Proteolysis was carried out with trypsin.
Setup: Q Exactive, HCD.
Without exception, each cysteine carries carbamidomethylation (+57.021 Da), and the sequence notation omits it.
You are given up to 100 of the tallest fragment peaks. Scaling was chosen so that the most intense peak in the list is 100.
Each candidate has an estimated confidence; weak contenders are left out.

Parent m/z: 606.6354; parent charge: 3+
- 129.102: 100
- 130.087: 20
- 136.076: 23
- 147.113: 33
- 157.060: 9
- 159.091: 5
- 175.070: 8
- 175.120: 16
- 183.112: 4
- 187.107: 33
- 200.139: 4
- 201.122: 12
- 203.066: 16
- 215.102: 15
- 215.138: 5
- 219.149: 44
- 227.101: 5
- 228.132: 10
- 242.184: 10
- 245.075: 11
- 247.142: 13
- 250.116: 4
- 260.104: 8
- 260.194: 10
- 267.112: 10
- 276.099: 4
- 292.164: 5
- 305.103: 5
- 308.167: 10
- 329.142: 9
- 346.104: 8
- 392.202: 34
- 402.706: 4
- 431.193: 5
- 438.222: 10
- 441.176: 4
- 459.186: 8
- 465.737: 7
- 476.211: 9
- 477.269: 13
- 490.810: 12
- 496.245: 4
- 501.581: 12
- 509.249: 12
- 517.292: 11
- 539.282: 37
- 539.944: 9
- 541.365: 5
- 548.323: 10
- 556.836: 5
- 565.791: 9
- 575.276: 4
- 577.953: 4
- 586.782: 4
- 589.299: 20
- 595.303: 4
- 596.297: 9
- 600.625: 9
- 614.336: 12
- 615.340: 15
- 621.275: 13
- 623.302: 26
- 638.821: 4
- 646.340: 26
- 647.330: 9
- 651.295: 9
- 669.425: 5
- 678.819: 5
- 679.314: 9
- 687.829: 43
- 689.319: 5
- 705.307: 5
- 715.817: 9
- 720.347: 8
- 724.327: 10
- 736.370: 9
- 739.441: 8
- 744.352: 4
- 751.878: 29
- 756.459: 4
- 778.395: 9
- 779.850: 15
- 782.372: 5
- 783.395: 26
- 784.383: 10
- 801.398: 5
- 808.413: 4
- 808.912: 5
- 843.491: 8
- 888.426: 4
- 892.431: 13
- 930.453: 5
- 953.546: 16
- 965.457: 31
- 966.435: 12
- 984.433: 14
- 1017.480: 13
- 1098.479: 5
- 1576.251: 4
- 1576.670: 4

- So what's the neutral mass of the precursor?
  The calculation (m/z − 1.00728) × 3 returns 1816.884 Da.

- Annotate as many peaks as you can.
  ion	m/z
y_1+ +K	147.113
y_2+ +I	260.194
y_4+ +EQ	517.292
y_5+ +E	646.340
y_6+ +H	783.395
y_6++	392.202
y_7+ +F	930.453
y_7++	465.737
y_8+ +S	1017.480
y_8++	509.249
y_9++ +I	565.791
y_11++ +DE	687.829
y_12++ +K	751.878
y_12+++	501.581
y_13++ +L	808.413
y_13+++	539.282
b_2+ +SD	203.066
b_7+	801.398
b_8+ +S	888.426
b_10++ +FH	586.782
b_11++ +E	651.295
b_12++ +E	715.817
b_13++ +Q	779.850
y_1-H2O+	129.102
y_1-NH3+	130.087
y_2-H2O+	242.184
y_11-H2O++	678.819
y_11-NH3++	679.314
b_7-NH3+	784.383
a_2+	175.070
precursor-H2O+++	600.625
y_13++ isotope	808.912

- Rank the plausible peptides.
  SDLKDEISFHEEQIK [99%]